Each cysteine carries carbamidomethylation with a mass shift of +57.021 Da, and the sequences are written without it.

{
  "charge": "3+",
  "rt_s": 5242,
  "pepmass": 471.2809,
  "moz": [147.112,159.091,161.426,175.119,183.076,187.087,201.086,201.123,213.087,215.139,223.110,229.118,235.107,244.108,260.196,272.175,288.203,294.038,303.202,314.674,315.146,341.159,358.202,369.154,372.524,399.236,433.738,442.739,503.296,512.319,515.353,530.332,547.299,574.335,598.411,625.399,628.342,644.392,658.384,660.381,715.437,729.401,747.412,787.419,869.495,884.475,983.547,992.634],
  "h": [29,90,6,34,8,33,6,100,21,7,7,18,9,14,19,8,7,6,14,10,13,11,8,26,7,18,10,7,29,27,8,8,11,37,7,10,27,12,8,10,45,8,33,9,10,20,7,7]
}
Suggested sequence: RLELIEQEIIR
Estimated probability: 0.90
Could also be: none close
Modifications: none
Formula: C62H110N18O19
Theoretical neutral mass: 1410.8195 Da
Error: +1.0 ppm
Explained intensity: 14%
Bonds covered: 7 of 10
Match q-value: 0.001
Protein's organism: Cupriavidus metallidurans
Observed mass: 1410.821 Da
Order taken from the database: R1-E3, E8-I9
Annotation: 175.119 y1, 512.319 b4, 399.236 b3, 625.399 b5, 787.419 y6, 530.332 y4, 658.384 y5, 288.203 y2
Probably mixed in: DLAELVGVK [z=2] - 147.112 y1, 229.118 b2, 303.202 y3, 515.353 y5, 644.392 y6, 715.437 y7

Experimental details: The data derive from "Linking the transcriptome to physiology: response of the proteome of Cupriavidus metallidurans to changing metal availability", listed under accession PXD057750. Biological source: Cupriavidus metallidurans CH34. Recorded for this sample: medium: Tris-buffered mineral salt medium with sodium gluconate. Digestion protease: trypsin. Recorded with HCD fragmentation (instrument: Orbitrap Exploris 480).